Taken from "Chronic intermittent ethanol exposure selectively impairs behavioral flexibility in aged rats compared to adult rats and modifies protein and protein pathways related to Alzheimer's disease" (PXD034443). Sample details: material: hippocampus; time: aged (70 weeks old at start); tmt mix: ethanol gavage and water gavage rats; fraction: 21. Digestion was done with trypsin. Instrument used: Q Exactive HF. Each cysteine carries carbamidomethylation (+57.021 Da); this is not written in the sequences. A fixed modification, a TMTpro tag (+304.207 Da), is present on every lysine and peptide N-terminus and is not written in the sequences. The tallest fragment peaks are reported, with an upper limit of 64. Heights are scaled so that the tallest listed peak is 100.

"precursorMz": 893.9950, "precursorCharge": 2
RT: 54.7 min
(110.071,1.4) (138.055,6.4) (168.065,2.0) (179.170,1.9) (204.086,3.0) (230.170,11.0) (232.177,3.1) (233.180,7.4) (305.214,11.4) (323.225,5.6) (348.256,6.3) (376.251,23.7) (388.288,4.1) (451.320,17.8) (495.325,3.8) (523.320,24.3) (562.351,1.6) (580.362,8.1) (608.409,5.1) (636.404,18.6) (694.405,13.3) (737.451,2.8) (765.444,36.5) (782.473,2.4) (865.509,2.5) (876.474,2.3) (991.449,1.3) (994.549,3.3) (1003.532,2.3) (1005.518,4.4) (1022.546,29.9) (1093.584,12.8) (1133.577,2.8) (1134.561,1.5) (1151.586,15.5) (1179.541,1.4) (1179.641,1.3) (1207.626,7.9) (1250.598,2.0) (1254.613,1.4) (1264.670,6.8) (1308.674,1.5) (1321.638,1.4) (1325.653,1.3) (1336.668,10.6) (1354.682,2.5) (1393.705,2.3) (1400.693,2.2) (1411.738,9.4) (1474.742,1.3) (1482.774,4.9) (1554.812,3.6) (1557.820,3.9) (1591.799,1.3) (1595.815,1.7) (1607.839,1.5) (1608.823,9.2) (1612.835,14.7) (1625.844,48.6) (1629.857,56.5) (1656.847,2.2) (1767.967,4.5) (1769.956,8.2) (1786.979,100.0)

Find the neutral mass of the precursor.
1785.975 Da [(m/z − 1.00728) × 2].

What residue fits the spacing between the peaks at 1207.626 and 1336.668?
Observed 129.042, residue mass 129.043, matched to glutamate (E).

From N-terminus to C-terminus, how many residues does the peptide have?
Residue count: 10.

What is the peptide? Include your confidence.
AFIEQEANEK
Estimated confidence: very strong

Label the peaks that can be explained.
305.214  whole tag
348.256  a(1)+
376.251  b(1)+
451.320  y(1)+
495.325  a(2)+
523.320  b(2)+
562.351  y(2)-H2O+
580.362  y(2)+
608.409  a(3)+
636.404  b(3)+
694.405  y(3)+
737.451  a(4)+
765.444  b(4)+
876.474  b(5)-NH3+
994.549  a(6)+
1005.518  b(6)-NH3+
1022.546  b(6)+
1093.584  b(7)+
1133.577  y(7)-H2O+
1134.561  y(7)-NH3+
1151.586  y(7)+
1207.626  b(8)+
1264.670  y(8)+
1308.674  a(9)+
1336.668  b(9)+
1411.738  y(9)+
1786.979  precursor+

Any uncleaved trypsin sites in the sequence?
No site was missed.

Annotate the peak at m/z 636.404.
Assignment for m/z 636.404: b(3)+, i.e. the first 3 residues (AFI), charge 1+.

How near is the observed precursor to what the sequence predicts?
The m/z calculates to 893.9952, so the error is -0.2 ppm.